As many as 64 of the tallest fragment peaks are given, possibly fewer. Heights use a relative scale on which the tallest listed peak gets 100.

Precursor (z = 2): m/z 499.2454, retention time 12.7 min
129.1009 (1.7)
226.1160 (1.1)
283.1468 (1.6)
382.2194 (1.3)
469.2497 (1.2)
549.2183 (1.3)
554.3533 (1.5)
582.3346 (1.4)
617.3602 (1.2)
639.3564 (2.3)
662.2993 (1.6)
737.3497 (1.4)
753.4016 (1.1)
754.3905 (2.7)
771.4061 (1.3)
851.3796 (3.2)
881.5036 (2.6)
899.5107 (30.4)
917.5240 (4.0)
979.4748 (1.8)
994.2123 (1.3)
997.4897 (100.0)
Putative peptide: RGS[Phospho]VSLGNK
P(correct): 0.90
Modified residues: phosphorylation on S3 | Chemical formula: C37H69N14O16P | Precursor error: +0.9 ppm | Bond coverage: 2 of 8 | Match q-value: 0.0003 | From protein: Sorbitol dehydrogenase (Sord, P27867) | Position in protein: 167-175 | Neutral mass: 996.476 Da
Matched peaks: 617.3602: y6, 851.3796: b8, 129.1009: y1-18, 283.1468: b3-98, 382.2194: b4-98, 469.2497: b5-98, 549.2183: b5-18, 582.3346: b6-98, 662.2993: b6-18, 639.3564: b7-98, 753.4016: b8-98

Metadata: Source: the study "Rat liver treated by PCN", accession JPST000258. The analysed material came from Rattus rattus. Cleaved with trypsin. Instrument = TripleTOF 5600.